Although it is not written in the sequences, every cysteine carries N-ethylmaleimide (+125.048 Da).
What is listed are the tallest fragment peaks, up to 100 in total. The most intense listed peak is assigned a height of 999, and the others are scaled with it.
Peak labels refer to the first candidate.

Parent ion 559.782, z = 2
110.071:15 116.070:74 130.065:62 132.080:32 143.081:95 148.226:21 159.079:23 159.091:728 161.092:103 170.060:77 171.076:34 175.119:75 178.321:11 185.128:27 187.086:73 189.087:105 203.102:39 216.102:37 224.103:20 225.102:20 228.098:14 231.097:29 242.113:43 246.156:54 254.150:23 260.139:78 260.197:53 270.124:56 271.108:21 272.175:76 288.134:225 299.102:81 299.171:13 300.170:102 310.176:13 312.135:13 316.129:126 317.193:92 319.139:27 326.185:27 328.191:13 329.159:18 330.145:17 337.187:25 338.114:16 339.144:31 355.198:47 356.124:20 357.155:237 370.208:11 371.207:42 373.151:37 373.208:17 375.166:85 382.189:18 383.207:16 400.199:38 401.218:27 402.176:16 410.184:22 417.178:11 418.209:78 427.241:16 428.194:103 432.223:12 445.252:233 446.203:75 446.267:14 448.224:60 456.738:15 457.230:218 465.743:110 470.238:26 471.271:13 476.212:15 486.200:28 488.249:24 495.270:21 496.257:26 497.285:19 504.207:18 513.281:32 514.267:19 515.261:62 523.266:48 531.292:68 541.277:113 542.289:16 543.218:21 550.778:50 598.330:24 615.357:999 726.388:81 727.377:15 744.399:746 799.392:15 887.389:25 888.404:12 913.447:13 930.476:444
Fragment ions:
m/z 175.119: y1 +R
m/z 246.156: y2 +A
m/z 317.193: y3 +A
m/z 445.252: y4 +Q
m/z 615.357: y6 +GI
m/z 744.399: y7 +E
m/z 930.476: y8 +W
m/z 465.743: y8^2
m/z 189.087: b2 +ST
m/z 375.166: b3 +W
m/z 504.207: b4 +E
m/z 300.170: y3-17
m/z 427.241: y4-18
m/z 598.330: y6-17
m/z 726.388: y7-18
m/z 727.377: y7-17
m/z 913.447: y8-17
m/z 456.738: y8-18^2
m/z 457.230: y8-17^2
m/z 171.076: b2-18
m/z 357.155: b3-18
m/z 486.200: b4-18
m/z 543.218: b5-18
m/z 161.092: a2
m/z 476.212: a4
m/z 550.778: precursor-18^2
m/z 143.081: internal AA
m/z 260.139: internal TW-28
m/z 270.124: internal TW-18
m/z 288.134: internal TW
m/z 299.171: internal GIQ
m/z 316.129: internal WE
m/z 370.208: internal GIQA
m/z 373.151: internal WEG
m/z 417.178: internal TWE
m/z 159.091: immonium W
Proposed peptide: STWEGIQAAR
Estimated confidence: secure
PTMs: none | Monoisotopic mass: 1117.5516 Da | Explained intensity: 71% | Precursor neutral mass: 1117.549 Da | Cleavage: one end was not made by the enzyme | Residues whose order the peaks leave open: S1-T2, G5-I6

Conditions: Organisms in this study: Yarrowia lipolytica and Rhodotorula toruloides. Digestion was done with trypsin. Precursors were fragmented using HCD.